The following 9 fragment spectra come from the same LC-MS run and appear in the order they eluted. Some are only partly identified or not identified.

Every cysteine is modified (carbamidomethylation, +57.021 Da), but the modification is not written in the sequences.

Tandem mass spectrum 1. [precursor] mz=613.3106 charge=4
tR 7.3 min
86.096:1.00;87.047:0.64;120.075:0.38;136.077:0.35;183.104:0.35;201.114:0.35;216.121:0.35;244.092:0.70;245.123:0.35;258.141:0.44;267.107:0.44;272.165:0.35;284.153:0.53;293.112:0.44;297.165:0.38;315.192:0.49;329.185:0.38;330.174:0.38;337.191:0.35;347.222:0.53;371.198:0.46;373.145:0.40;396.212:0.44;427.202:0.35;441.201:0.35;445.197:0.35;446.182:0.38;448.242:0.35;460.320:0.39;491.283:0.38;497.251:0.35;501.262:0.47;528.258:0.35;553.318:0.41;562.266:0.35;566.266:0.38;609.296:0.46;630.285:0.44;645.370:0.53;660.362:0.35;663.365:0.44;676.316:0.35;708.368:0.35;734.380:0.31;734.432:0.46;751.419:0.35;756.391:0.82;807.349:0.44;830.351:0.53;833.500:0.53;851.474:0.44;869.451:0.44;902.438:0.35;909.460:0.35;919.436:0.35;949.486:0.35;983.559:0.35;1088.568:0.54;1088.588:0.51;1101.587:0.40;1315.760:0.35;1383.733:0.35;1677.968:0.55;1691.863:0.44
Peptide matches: unidentified

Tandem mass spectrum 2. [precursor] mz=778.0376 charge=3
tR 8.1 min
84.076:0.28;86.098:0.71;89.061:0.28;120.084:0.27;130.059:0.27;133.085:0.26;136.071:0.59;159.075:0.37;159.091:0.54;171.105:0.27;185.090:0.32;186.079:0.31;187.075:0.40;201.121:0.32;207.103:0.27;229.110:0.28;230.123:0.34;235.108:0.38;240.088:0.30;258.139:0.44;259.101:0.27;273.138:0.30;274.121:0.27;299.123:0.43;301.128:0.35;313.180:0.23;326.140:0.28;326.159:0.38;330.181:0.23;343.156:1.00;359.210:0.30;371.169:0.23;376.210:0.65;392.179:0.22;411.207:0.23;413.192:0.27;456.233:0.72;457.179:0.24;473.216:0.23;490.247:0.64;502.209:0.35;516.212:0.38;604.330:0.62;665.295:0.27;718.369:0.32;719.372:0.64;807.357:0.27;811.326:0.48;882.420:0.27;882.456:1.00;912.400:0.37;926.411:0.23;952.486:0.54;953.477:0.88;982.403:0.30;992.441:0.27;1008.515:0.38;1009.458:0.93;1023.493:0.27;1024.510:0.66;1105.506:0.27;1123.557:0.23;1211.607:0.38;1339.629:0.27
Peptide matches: no confident match

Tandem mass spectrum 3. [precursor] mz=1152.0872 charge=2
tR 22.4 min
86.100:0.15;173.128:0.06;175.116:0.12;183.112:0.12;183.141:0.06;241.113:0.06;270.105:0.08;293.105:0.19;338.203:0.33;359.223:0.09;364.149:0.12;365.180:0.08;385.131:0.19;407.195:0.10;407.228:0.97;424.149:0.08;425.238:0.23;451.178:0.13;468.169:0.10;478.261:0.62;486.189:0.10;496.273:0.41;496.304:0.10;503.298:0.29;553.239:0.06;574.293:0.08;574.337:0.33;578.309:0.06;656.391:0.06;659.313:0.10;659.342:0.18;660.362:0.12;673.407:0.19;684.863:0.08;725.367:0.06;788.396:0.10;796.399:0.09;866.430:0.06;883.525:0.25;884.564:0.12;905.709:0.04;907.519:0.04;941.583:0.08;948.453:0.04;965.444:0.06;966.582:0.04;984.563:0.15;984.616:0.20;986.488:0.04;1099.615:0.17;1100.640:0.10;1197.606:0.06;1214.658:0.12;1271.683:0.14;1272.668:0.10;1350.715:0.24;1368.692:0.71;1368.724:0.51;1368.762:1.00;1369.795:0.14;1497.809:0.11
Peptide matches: unassigned

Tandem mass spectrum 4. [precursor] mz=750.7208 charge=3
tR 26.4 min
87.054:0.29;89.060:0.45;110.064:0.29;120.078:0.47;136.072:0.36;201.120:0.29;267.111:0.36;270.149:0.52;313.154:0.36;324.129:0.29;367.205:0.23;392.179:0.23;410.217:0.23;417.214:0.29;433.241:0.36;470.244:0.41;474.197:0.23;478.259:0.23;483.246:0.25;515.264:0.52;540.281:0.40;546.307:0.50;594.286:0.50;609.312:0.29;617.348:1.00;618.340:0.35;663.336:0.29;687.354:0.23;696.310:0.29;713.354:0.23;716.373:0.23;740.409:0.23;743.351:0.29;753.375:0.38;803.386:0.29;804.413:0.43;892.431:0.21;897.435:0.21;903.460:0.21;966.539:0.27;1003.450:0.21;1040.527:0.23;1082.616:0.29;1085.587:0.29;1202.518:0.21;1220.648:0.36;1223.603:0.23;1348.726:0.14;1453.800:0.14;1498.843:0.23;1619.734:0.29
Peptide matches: unknown

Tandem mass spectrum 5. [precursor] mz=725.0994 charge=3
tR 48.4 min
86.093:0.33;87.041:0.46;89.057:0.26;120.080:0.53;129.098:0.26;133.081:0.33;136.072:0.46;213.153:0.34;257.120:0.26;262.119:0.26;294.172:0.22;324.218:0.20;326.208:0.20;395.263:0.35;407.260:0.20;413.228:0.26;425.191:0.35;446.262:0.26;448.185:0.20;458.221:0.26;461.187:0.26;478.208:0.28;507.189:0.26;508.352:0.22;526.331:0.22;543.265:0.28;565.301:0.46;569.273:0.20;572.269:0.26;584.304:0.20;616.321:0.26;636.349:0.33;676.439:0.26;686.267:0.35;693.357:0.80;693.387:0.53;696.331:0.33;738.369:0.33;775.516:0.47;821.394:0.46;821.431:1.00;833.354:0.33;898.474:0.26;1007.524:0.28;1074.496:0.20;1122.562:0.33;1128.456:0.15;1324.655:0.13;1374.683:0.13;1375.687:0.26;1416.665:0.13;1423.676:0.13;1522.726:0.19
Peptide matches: unidentified

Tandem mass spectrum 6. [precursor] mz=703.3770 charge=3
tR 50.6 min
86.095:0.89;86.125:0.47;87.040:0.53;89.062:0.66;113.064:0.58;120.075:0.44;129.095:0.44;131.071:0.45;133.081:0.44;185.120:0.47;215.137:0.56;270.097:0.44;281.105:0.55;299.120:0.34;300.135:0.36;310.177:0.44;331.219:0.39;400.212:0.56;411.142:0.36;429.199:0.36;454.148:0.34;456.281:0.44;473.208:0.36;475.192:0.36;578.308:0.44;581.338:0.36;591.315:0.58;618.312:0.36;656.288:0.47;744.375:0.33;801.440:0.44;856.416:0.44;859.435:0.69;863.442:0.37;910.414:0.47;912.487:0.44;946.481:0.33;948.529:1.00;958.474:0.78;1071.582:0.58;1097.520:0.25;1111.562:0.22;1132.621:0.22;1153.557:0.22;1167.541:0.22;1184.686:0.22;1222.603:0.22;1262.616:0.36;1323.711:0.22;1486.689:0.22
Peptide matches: unassigned

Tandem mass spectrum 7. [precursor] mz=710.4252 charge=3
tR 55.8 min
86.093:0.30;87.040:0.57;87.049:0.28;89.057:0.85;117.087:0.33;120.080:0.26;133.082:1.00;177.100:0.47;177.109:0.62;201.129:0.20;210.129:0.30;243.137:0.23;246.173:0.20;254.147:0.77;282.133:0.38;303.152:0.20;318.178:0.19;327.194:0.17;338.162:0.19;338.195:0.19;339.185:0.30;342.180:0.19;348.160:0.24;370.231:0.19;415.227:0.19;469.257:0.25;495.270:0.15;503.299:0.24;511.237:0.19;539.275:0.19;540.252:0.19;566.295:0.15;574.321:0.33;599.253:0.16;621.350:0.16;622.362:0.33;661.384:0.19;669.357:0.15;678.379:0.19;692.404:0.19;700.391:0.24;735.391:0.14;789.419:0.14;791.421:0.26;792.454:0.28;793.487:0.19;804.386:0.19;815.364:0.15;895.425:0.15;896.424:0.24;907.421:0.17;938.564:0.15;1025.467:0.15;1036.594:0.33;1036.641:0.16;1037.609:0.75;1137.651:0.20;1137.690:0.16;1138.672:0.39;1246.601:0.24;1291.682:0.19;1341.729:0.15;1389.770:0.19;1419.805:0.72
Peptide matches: no confident match

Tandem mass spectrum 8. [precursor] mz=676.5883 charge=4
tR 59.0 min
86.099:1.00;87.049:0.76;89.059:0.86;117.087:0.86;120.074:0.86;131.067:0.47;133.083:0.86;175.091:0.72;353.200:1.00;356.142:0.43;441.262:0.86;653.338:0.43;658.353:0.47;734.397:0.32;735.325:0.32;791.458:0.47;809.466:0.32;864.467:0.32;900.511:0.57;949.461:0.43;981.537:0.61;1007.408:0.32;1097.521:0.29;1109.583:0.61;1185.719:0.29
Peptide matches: no peptide assigned

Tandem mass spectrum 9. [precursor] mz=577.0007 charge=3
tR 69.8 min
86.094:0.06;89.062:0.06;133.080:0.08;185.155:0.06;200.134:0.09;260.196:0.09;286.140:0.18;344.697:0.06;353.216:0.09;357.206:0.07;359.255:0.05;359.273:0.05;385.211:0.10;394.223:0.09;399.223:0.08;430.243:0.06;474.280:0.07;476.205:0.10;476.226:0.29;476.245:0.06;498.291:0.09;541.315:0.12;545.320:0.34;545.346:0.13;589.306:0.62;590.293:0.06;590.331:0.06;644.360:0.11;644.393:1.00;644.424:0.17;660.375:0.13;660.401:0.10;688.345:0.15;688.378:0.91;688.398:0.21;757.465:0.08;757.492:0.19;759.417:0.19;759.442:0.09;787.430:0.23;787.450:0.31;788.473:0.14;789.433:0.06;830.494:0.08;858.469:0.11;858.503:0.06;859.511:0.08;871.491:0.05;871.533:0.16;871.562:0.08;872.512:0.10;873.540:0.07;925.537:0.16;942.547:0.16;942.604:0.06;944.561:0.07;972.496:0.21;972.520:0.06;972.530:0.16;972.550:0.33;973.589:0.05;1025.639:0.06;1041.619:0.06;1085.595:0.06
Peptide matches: unknown

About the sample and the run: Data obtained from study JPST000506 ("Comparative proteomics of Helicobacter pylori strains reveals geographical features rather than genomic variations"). The study profiles the whole proteomes of 7 Helicobacter pylori strains by LC-MS/MS. It searches the data against a non-redundant tryptic peptide database built from 52 sequenced H. pylori genomes, so that strains without a sequenced genome can also be analysed. Strains are clustered by proteome profile and compared with genome-based clustering, and phosphorylation sites are identified. The sample: organism: Helicobacter pylori. The peptides result from digestion with trypsin.